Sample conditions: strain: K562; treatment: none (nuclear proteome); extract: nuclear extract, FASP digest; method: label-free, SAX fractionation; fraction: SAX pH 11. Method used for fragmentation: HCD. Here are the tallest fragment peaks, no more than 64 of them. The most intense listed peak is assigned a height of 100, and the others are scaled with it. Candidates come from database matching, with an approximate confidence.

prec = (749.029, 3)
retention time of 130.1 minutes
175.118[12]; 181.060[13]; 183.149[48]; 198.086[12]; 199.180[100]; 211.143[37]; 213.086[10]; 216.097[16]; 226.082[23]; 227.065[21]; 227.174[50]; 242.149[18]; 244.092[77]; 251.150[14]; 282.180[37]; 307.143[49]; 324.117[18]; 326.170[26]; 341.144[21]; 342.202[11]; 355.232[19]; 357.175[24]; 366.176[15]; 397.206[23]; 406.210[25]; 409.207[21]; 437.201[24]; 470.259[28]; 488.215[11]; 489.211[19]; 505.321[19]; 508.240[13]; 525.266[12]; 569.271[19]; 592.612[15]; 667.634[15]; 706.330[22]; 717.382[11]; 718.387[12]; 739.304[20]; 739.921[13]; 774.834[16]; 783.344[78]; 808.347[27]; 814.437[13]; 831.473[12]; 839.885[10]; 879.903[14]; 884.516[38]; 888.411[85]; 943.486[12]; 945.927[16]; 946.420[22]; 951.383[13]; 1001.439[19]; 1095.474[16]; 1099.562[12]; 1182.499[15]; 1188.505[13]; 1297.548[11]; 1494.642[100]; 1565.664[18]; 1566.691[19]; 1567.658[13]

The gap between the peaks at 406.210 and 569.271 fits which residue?
The spacing of 163.061 matches tyrosine (Y), whose residue mass is 163.063.

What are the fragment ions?
- y2 +C[+57.0215]K, 307.143
- y3 +V, 406.210
- y4 +Y, 569.271
- y5 +H, 706.330
- y8 +TC[+57.0215]Q, 1095.474
- y9 +S, 1182.499
- y12 +PTN, 1494.642
- y13++ +A, 783.344
- y14++ +I, 839.885
- y15++ +P, 888.411
- y16++ +D, 945.927
- b2 +LL, 227.174
- b3 +Q, 355.232
- b4 +D, 470.259
- y12-NH3++, 739.304
- y13-NH3++, 774.834
- y15-NH3++, 879.903
- y17-NH3++, 1001.439
- a2, 199.180
- int(PI-CO), 183.149
- int(TN-H2O), 198.086
- int(PI), 211.143
- int(DP), 213.086
- int(TN), 216.097
- int(LQ), 242.149
- int(QD), 244.092
- int(PIA), 282.180
- int(DPI), 326.170
- int(QDP), 341.144
- int(LQD), 357.175
- int(DPIA), 397.206

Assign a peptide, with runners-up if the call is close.
* LLQDPIAPTNSTC[+57.0215]QHYVC[+57.0215]K (99%)

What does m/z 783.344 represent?
At m/z 783.344 the ion is y13++, which denotes the last 13 residues (APTNSTCQHYVCK), charge 2+.

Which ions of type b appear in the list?
b2, b3 and b4.

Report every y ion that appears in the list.
y2, y3, y4, y5, y8, y9, y12, y13, y14, y15 and y16.

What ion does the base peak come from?
At m/z 199.180 the ion is a2, which denotes the first 2 residues (LL), charge 1+, minus CO.